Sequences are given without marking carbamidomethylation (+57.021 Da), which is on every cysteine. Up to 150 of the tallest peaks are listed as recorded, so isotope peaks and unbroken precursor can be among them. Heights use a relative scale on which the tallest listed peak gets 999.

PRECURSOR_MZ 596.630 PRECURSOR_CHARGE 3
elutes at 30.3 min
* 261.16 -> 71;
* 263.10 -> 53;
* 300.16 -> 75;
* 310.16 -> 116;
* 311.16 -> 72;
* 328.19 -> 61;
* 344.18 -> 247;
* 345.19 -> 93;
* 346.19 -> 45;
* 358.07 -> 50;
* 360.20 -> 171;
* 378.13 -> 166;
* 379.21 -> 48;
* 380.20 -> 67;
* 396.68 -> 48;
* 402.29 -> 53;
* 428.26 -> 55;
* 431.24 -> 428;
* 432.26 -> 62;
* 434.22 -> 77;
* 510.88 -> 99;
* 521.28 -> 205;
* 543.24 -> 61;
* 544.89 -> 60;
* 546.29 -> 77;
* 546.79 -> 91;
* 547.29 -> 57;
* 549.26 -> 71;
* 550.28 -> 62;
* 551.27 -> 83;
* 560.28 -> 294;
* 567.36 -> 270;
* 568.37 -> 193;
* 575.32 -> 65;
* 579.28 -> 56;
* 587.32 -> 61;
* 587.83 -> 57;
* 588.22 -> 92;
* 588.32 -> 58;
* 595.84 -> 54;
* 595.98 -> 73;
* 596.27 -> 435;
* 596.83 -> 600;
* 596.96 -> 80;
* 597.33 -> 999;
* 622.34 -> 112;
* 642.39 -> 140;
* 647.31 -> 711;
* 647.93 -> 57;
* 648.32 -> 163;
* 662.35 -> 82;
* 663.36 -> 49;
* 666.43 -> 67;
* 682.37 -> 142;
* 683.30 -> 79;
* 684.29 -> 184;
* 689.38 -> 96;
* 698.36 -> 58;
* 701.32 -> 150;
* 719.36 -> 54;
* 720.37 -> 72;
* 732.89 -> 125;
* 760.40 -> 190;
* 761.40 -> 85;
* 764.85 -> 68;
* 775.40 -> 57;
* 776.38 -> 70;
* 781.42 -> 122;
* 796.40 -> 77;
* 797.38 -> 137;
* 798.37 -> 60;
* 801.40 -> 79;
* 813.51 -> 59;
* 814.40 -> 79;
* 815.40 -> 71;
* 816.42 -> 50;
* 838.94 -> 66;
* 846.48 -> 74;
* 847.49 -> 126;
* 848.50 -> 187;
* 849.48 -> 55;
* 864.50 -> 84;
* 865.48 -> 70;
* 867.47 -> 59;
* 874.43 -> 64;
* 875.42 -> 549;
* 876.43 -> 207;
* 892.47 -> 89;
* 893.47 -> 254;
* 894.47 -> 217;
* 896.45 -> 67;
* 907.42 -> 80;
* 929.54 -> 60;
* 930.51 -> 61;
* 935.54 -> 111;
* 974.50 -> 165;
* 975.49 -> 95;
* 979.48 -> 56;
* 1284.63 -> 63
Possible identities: {"DANTGELLVDLSEAGQR": 0.99}
Modified residues: none | Theoretical neutral mass: 1786.8697 Da | Backbone bonds with an ion: 10 of 16 | Organism: Myxococcus xanthus | Stretches of unproven order: D1-A2, N3-E6, G15-R17
Ions assigned: 300.16 = int. GEL, 328.19 = int. LVD, 360.20 = y_3, 431.24 = y_4, 543.24 = y_5-NH3, 560.28 = y_5, 588.22 = b_6, 647.31 = y_6, 648.32 = y_6 M+1, 683.30 = b_7-H2O, 684.29 = b_7-NH3, 701.32 = b_7, 760.40 = y_7, 761.40 = y_7 M+1, 797.38 = b_8-NH3, 801.40 = y_15++, 814.40 = b_8, 815.40 = b_8 M+1, 875.42 = y_8, 876.43 = y_8 M+1, 896.45 = b_9-NH3, 974.50 = y_9

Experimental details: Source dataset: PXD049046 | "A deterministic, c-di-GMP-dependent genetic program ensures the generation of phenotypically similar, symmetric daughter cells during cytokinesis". Sample organism: Myxococcus xanthus. Cells with biotin 100 µM and cephalexin 35 µg/ml for 4 h; RIPA lysis, streptavidin bead enrichment, on-bead trypsin digest, C18 desalting; nanoLC C18 40 min gradient, Orbitrap Exploris 480, data-dependent acquisition. Sample conditions: material: cells; treatment: biotin 100 µM and cephalexin 35 µg/ml; time: 4 h; medium: 1% CTT liquid medium; extract: streptavidin enrichment of biotinylated proteins, on-bead tryptic digest. The proteins were cleaved with trypsin. Instrument and fragmentation method: Orbitrap Exploris 480, HCD.